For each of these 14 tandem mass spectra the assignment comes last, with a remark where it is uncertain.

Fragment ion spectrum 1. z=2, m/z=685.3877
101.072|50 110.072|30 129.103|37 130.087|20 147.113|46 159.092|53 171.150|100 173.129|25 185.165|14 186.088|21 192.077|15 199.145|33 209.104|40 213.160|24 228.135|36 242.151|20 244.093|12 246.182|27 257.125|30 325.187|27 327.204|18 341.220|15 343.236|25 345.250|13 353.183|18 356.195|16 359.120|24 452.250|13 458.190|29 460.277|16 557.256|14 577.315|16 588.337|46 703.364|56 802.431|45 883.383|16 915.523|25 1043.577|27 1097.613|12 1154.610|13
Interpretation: VVQGALVDGADVVK [99%]
Modified residues: none; Mass error: -0.3 ppm; Bonds covered: 10 of 13
Annotated peaks: 147.113 y(1); 246.182 y(2); 345.250 y(3); 460.277 y(4); 588.337 y(6); 703.364 y(7); 802.431 y(8); 915.523 y(9); 1043.577 y(11); 199.145 b(2); 327.204 b(3); 129.103 y(1)-H2O; 130.087 y(1)-NH3; 1154.610 y(12)-NH3; 577.315 y(12)-H2O++; 171.150 a(2); 185.165 internal LV-CO; 186.088 internal QG; 213.160 internal LV; 228.135 internal VQ; 242.151 internal GAL; 244.093 internal DGA; 257.125 internal QGA; 341.220 internal GALV; 356.195 internal VQGA; 359.120 internal DGAD; 101.072 immonium Q

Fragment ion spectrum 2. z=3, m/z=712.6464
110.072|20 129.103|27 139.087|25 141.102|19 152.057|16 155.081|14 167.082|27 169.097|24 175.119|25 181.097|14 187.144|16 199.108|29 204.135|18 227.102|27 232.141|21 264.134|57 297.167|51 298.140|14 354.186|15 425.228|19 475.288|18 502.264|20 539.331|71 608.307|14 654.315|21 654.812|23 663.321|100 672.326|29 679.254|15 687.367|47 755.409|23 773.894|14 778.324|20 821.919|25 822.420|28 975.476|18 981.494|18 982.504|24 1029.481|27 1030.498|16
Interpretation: RNT(+79.97)ASS(+79.97)VATLSSNPDGTLGK [40%] or RNT(+79.97)AS(+79.97)SVATLSSNPDGTLGK [35%] or RNTAS(+79.97)S(+79.97)VATLSSNPDGTLGK [10%] or none of these [15%]
Annotated peaks (first sequence): 204.135 y(2); 475.288 y(5); 687.367 y(7); 975.476 y(10); 129.103 y(1)-H2O; 354.186 b(3)-H3PO4; 425.228 b(4)-H3PO4; 679.254 b(6)-H3PO4; 778.324 b(7)-H3PO4

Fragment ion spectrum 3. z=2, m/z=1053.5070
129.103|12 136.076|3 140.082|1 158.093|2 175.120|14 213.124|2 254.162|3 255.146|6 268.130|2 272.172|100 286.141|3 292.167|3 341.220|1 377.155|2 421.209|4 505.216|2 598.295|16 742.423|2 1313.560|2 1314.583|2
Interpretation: (-17.03)-QHQQFQAAQAAQAAAAAQQR [60%] or none of these [40%]
Annotated peaks: 175.120 y(1); 377.155 b(3); 505.216 b(4); 158.093 y(1)-NH3

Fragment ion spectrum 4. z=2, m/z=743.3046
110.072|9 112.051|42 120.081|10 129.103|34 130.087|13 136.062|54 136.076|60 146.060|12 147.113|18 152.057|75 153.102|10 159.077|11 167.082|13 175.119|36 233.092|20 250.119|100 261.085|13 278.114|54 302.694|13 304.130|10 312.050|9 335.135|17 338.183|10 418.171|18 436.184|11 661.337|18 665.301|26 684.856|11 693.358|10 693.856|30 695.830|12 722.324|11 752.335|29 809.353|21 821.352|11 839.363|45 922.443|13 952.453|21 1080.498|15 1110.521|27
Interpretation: NYGTLSSGGGYSS(+79.97)R [65%] or NYGTLSSGGGYS(+79.97)SR [25%] or NYGTLSS(+79.97)GGGYSSR [5%]
Annotated peaks (first sequence): 175.119 y(1); 278.114 b(2); 335.135 b(3); 436.184 b(4); 665.301 y(7)-H3PO4; 752.335 y(8)-H3PO4; 839.363 y(9)-H3PO4; 952.453 y(10)-H3PO4; 1110.521 y(12)-H3PO4; 261.085 b(2)-NH3; 418.171 b(4)-H2O; 250.119 a(2); 159.077 internal GT; 136.076 immonium Y

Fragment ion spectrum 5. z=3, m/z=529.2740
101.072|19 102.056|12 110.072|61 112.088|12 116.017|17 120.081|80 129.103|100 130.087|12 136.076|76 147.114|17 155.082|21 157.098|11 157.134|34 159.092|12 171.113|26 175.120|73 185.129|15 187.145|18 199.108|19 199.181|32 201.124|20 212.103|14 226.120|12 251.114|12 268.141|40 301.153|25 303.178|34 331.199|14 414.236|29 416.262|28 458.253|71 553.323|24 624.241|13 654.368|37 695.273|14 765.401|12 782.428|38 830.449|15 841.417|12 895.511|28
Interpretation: TPGGTNYLQTHIGAR [99%]
Modified residues: none; Mass error: -0.4 ppm; Bonds covered: 8 of 14
Annotated peaks: 175.120 y(1); 303.178 y(3); 416.262 y(4); 553.323 y(5); 654.368 y(6); 782.428 y(7); 895.511 y(8); 199.108 b(2); 765.401 y(7)-NH3; 171.113 a(2); 212.103 internal PGG; 101.072 immonium Q; 110.072 immonium H; 112.088 immonium R-NH3; 136.076 immonium Y

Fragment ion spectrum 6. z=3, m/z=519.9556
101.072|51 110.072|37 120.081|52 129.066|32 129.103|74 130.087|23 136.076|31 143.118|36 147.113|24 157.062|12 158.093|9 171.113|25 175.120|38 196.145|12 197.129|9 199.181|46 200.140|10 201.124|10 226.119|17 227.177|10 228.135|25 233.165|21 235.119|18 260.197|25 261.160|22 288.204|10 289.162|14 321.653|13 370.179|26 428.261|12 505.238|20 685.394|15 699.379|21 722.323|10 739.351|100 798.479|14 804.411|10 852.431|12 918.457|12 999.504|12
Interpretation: ILGIDKNADETQIK [90%]
Modified residues: none; Mass error: +2.6 ppm; Bonds covered: 5 of 13
Annotated peaks: 147.113 y(1); 260.197 y(2); 804.411 y(7); 918.457 y(8); 227.177 b(2); 129.103 y(1)-H2O; 130.087 y(1)-NH3; 199.181 a(2); 101.072 immonium Q

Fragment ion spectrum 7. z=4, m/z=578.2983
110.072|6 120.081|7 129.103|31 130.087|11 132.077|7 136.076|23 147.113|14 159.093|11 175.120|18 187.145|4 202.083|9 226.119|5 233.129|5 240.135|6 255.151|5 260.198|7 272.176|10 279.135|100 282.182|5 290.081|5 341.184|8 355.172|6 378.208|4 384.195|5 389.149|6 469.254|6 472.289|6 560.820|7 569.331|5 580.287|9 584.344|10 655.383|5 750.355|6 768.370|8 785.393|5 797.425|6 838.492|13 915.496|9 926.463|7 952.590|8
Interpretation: QSRPQSTIASAEKETAMAYIK [90%]
Modified residues: none; Mass error: -1.9 ppm; Bonds covered: 6 of 20
Annotated peaks: 147.113 y(1); 260.198 y(2); 797.425 y(7); 926.463 y(8); 469.254 b(4); 785.393 b(7); 129.103 y(1)-H2O; 130.087 y(1)-NH3; 355.172 b(3)-NH3; 580.287 b(5)-NH3; 768.370 b(7)-NH3; 384.195 b(7)-H2O++; 136.076 immonium Y

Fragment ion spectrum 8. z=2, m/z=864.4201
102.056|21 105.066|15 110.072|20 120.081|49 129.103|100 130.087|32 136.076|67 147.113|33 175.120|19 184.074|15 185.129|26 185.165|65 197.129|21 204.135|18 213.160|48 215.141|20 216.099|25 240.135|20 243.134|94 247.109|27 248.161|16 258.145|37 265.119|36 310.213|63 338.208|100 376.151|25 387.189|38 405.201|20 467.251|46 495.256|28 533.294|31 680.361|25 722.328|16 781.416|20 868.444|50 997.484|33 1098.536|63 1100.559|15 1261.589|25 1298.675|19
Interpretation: (-17.03)-QLIEYTESTFKEEK [99%]
Modified residues: cyclisation to pyroglutamate on the N-terminus; Mass error: -2.6 ppm; Bonds covered: 10 of 13
Annotated peaks: 147.113 y(1); 405.201 y(3); 533.294 y(4); 680.361 y(5); 781.416 y(6); 868.444 y(7); 997.484 y(8); 1098.536 y(9); 1261.589 y(10); 338.208 b(3); 467.251 b(4); 129.103 y(1)-H2O; 130.087 y(1)-NH3; 258.145 y(2)-H2O; 387.189 y(3)-H2O; 197.129 a(2); 310.213 a(3); 215.141 internal IE-CO; 243.134 internal IE; 247.109 internal YT-H2O; 265.119 internal YT; 102.056 immonium E; 120.081 immonium F; 136.076 immonium Y

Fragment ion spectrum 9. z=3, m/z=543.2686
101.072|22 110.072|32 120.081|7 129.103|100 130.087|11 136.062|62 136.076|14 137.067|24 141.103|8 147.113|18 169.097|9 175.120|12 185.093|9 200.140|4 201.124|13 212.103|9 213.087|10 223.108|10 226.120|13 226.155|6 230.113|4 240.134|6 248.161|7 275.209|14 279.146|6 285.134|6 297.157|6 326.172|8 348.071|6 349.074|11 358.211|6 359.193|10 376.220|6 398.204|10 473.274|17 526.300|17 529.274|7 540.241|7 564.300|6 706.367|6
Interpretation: DISHSPPSTAASSDKK [90%]
Modified residues: none; Mass error: -0.6 ppm; Bonds covered: 5 of 15
Annotated peaks: 147.113 y(1); 275.209 y(2); 564.300 y(5); 706.367 y(7); 540.241 b(5); 129.103 y(1)-H2O; 130.087 y(1)-NH3; 201.124 a(2); 110.072 immonium H

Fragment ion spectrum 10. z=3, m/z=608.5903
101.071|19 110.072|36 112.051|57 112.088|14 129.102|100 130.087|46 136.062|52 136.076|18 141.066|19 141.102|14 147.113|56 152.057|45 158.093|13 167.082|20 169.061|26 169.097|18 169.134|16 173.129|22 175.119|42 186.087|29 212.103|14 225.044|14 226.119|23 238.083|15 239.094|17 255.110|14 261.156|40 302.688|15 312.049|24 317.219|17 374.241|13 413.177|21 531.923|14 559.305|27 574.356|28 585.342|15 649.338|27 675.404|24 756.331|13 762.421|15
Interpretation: TERDS(+79.97)GQS(+79.97)QTGSLGLK [50%] or T(+79.97)ERDSGQS(+79.97)QTGSLGLK [35%] or none of these [15%]
Annotated peaks (first sequence): 147.113 y(1); 317.219 y(3); 574.356 y(6); 675.404 y(7); 129.102 y(1)-H2O; 130.087 y(1)-NH3; 756.331 b(7)-H3PO4; 101.071 immonium Q; 112.088 immonium R-NH3

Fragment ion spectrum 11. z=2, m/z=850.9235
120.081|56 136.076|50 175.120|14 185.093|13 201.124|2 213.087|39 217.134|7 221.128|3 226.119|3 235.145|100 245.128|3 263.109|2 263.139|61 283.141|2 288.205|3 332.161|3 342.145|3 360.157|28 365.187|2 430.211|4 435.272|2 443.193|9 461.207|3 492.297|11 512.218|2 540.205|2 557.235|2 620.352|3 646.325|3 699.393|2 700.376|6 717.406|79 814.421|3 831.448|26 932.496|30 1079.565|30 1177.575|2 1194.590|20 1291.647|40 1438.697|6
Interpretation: YVFPDFTNPQGFLR [99%]
Modified residues: none; Mass error: -2.0 ppm; Bonds covered: 12 of 13
Annotated peaks: 175.120 y(1); 288.205 y(2); 435.272 y(3); 492.297 y(4); 620.352 y(5); 717.406 y(6); 831.448 y(7); 932.496 y(8); 1079.565 y(9); 1194.590 y(10); 1291.647 y(11); 646.325 y(11)++; 263.139 b(2); 700.376 y(6)-NH3; 814.421 y(7)-NH3; 1177.575 y(10)-NH3; 245.128 b(2)-H2O; 235.145 a(2); 185.093 internal PD-CO; 213.087 internal PD; 226.119 internal PQ; 283.141 internal PQG; 360.157 internal FPD; 430.211 internal PQGF; 461.207 internal PDFT; 120.081 immonium F; 136.076 immonium Y

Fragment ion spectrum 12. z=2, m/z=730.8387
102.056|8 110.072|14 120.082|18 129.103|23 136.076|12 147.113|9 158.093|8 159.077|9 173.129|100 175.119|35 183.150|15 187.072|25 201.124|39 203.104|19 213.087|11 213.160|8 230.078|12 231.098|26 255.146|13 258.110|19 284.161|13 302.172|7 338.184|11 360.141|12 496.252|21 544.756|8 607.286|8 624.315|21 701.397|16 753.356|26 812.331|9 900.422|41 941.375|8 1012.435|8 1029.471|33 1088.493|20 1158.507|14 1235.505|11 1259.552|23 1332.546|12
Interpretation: KPFFEEC(+57.02)SNFR [90%]
Modified residues: carbamidomethylation on C7; Mass error: +5.1 ppm; Bonds covered: 5 of 10
Annotated peaks: 175.119 y(1); 812.331 y(6); 941.375 y(7); 1235.505 y(9); 1332.546 y(10); 158.093 y(1)-NH3; 102.056 immonium E; 120.082 immonium F
Looks chimeric with: SITEEFEQGTYR/2 at m/z 730.34, with 201.124 b(2); 302.172 b(3); 496.252 y(4); 900.422 y(7); 1158.507 y(9); 1259.552 y(10)

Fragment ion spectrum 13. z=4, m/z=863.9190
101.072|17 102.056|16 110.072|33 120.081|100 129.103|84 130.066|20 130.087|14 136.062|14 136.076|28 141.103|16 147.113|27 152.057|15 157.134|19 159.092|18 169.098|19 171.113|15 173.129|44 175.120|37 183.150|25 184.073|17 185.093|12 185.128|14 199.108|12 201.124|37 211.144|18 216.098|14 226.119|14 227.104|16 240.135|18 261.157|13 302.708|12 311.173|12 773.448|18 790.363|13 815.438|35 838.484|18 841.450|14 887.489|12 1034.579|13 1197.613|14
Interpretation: KLAEEQAALNQEVDPEAQDKGEGLVGIDDENK [60%] or none of these [40%]
Annotated peaks: 147.113 y(1); 261.157 y(2); 790.363 y(7); 841.450 b(8); 129.103 y(1)-H2O; 130.087 y(1)-NH3; 101.072 immonium Q; 102.056 immonium E

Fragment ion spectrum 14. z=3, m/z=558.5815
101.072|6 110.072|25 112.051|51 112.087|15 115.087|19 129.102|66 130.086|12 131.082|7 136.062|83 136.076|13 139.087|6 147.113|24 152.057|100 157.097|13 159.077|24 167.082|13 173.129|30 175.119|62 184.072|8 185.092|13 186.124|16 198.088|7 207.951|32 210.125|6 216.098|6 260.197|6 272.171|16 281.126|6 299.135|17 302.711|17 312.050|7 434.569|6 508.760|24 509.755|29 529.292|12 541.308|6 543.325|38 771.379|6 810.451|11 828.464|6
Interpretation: TGGT(+79.97)PS(+79.97)GKPSTPSALR [65%] or TGGT(+79.97)PSGKPST(+79.97)PSALR [10%] or TGGT(+79.97)PSGKPS(+79.97)TPSALR [10%] or none of these [15%]
Annotated peaks (first sequence): 175.119 y(1); 543.325 y(5); 272.171 y(5)++; 828.464 y(8); 159.077 b(2); 216.098 b(3); 810.451 y(8)-H2O; 198.088 b(3)-H2O; 299.135 b(4)-H3PO4; 131.082 a(2); 112.087 immonium R-NH3

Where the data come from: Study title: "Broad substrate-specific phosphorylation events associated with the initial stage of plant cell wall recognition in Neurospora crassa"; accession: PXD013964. Organism: Neurospora crassa. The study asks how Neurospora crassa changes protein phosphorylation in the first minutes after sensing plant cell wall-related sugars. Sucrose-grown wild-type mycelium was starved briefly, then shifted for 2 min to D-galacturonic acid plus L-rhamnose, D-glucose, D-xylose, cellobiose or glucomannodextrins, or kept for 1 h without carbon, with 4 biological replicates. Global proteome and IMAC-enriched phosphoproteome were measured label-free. Proteins were digested with trypsin. The mass spectrometer used for acquisition was Q Exactive.